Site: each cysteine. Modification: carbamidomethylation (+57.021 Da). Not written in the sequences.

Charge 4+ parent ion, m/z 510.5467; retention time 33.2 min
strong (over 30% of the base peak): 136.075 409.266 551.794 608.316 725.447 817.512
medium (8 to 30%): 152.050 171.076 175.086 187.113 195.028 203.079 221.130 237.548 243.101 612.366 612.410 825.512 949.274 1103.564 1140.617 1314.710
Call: KVTVSPLVLLSVVDHYNR
Reliability: toss-up
Identified fragments: 551.79: y9 2+, 608.32: y10 2+ +L, 1314.71: y11 +V, 612.37: b6, 725.45: b7 +L, 136.08: imm(Y)

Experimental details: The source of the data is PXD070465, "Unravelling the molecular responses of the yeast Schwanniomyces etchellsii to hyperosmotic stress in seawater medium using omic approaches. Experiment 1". The sample: organism: Schwanniomyces etchellsii; strain: CECT 11406; material: yeast cells. Digested with trypsin. Spectra from TripleTOF 6600+.